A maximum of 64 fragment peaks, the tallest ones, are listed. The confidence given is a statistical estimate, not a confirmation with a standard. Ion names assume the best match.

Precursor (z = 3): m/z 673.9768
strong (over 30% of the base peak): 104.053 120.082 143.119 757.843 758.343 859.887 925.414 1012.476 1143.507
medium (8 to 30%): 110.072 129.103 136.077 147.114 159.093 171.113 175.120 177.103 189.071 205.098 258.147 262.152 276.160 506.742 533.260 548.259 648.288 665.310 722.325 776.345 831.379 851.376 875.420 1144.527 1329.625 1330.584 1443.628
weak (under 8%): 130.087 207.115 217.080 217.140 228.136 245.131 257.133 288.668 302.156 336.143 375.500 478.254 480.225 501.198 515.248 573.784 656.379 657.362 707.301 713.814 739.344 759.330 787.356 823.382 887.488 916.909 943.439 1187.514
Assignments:
147.114  y1
276.160  y2
533.260  y4
648.288  y5
776.345  y6
875.420  y7
1012.476  y8
506.742  y8++
1143.507  y9
665.310  y10++
1443.628  y11
722.325  y11++
757.843  y12++
831.379  y13++
859.887  y14++
925.414  y15++
171.113  b2
302.156  b3
129.103  y1-H2O
130.087  y1-NH3
258.147  y2-H2O
515.248  y4-H2O
758.343  y6-H2O
759.330  y6-NH3
713.814  y11-NH3++
851.376  y14-NH3++
916.909  y15-NH3++
143.119  a2
177.103  int(GF-CO)
189.071  int(MG)
205.098  int(GF)
217.140  int(LM-CO)
228.136  int(VQ)
245.131  int(LM)
336.143  int(MGF)
480.225  int(HVQD)
501.198  int(QDQE)
104.053  imm M
110.072  imm H
120.082  imm F
159.093  imm W
Rank 1: GLMGFANWMHVQDQEEK
Match confidence: near certain
Formula: C88H130N24O27S2
Theoretical neutral mass: 2018.8979 Da
Intensity explained: 82%
Bond coverage: 14 of 16
Source protein: Ferritin (C3Y92_07995, A0A4P6HJX0)
Residues: 35-51
Neutral mass: 2018.909 Da

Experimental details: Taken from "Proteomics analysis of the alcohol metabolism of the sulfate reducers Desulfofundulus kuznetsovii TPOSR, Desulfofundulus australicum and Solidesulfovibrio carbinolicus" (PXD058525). Sample details: material: cells; genotype: wild type; treatment: electron donor: methanol; dose: 20 mM; medium: sulfate basal medium with cobalt and vitamin B12; time: mid-exponential phase. The protease used was trypsin. Fragmentation was carried out by HCD, with Orbitrap Exploris 480 as the instrument.